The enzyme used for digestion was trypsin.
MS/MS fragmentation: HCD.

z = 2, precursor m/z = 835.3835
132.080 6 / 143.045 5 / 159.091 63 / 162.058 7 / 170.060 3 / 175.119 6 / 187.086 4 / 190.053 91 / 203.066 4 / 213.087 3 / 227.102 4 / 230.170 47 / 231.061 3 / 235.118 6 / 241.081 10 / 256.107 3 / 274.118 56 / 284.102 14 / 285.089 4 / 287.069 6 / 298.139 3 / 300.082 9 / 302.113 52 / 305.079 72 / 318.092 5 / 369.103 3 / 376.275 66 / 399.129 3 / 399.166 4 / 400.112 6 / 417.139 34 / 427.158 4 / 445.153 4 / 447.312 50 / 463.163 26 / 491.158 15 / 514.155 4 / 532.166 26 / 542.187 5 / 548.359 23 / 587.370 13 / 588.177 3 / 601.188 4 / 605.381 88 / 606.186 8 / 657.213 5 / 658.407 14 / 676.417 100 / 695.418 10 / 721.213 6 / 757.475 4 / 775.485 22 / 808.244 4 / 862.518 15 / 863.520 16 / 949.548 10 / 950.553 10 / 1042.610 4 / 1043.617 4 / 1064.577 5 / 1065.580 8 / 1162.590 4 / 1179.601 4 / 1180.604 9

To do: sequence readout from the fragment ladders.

Given a precursor m/z of 835.3835 and a charge of 2+, the neutral mass equals 1668.752 Da.

Take water plus a proton (19.018) as the start and read the y series from the C-terminus:
y1 376.275: +357.257 = K(+229.16)
y2 447.312: +71.037 = A
y3 548.359: +101.047 = T
y4 605.381: +57.022 = G
y5 676.417: +71.036 = A
y6 775.485: +99.068 = V
y7 862.518: +87.033 = S
y8 949.548: +87.030 = S
y9 1064.577: +115.029 = D
y10 1179.601: +115.024 = D
Spacing between the final y ion and MH+: 490.16 = a gap of unknown composition

Reading the b ions from the N-terminus, with a proton (1.007) as the start:
b1 190.053: +189.046 = M(+15.99) with the terminal +42.01
b2 305.079: +115.026 = D
b3 491.158: +186.079 = W
b4 606.186: +115.028 = D
b5 721.213: +115.027 = D
b6 808.244: +87.031 = S

Peptide match (ac)-M(ox)DWDDSSVAGTAK(tmt); calc. mass 1668.750 Da.

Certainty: almost certain
Ions assigned:
376.275 → y1
447.312 → y2
548.359 → y3
605.381 → y4
676.417 → y5
775.485 → y6
862.518 → y7
949.548 → y8
1064.577 → y9
1179.601 → y10
190.053 → b1
305.079 → b2
491.158 → b3
606.186 → b4
721.213 → b5
808.244 → b6
587.370 → y4-H2O
658.407 → y5-H2O
757.475 → y6-H2O
241.081 → b2-CH4SO
287.069 → b2-H2O
427.158 → b3-CH4SO
542.187 → b4-CH4SO
588.177 → b4-H2O
657.213 → b5-CH4SO
162.058 → a1
463.163 → a3
203.066 → int(DS)
231.061 → int(DD)
274.118 → int(DW-CO)
300.082 → int(DDS-H2O)
302.113 → int(DW)
318.092 → int(DDS)
417.139 → int(DWD)
532.166 → int(DWDD)
159.091 → Imm-W
230.170 → whole tag
863.520 → y7 13C
950.553 → y8 13C